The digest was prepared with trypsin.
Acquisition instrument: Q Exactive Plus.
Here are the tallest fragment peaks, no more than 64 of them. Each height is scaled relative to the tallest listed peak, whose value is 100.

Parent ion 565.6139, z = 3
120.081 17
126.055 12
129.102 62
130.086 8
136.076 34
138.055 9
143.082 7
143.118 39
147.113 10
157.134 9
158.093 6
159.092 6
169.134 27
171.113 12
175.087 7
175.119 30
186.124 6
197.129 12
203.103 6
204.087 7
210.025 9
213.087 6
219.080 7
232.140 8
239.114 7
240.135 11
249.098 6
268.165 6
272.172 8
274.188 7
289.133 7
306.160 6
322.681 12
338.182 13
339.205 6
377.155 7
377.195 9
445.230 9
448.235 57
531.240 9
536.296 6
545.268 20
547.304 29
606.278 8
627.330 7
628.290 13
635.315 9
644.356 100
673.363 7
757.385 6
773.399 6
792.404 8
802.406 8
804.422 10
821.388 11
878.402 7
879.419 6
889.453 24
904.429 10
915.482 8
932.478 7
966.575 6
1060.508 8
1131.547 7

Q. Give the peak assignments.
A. [(175.119, "y1 +R"), (306.160, "y2 +M"), (377.195, "y3 +A"), (448.235, "y4 +A"), (547.304, "y5 +V"), (644.356, "y6 +P"), (322.681, "y6^2"), (773.399, "y7 +E"), (1060.508, "y10 +GET"), (1131.547, "y11 +A"), (171.113, "b2 +AV"), (821.388, "b8"), (158.093, "y1-NH3"), (289.133, "y2-NH3"), (627.330, "y6-NH3"), (904.429, "b9-H2O"), (143.118, "a2"), (143.082, "internal AA"), (169.134, "internal PV-CO"), (197.129, "internal PV"), (268.165, "internal PVA"), (339.205, "internal PVAA")]

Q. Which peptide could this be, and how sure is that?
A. AVQQHAGETEPVAAMR
How sure: secure
Could also be: none

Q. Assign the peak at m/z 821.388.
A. The signal at m/z 821.388 corresponds to b8, namely the first 8 residues (AVQQHAGE), charge 1+.

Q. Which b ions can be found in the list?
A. b2 and b8.